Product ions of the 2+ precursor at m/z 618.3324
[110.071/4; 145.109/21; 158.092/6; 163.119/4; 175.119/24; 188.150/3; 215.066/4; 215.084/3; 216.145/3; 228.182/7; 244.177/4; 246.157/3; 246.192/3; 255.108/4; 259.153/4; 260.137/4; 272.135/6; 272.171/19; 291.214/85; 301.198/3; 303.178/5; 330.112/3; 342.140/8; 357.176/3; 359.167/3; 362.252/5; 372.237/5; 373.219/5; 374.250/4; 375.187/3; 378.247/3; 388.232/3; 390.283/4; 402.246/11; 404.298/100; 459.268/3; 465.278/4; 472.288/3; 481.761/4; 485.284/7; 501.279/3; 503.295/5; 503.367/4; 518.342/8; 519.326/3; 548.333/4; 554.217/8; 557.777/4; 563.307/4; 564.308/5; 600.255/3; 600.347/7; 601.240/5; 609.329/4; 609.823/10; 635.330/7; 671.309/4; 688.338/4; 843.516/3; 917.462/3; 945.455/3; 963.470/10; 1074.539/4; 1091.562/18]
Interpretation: (+144.10)-EREEWAK(+144.10) (98%)
Modified residues: an iTRAQ 4-plex tag on the N-terminus and an iTRAQ 4-plex tag on K7
Chemical formula: C49[13C]6H86N14[15N]2O16
Calculated mass: 1234.6550 Da
Intensity explained: 28%
From protein: Cytochrome b-c1 complex subunit 7 (Uqcrb, Q9D855)
Protein positions: 104-110
Observed mass: 1234.650 Da
Peak identities:
291.214: y1
362.252: y2
548.333: y3
481.761: y6 2+
688.338: b4
945.455: b6
671.309: b4-NH3
246.157: a1
917.462: a6
609.329: precursor-H2O 2+
609.823: precursor-NH3 2+
145.109: whole tag

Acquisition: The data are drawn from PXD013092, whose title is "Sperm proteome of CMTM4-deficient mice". Species: Mus musculus. Digestion was done with trypsin. These spectra were measured on Q Exactive.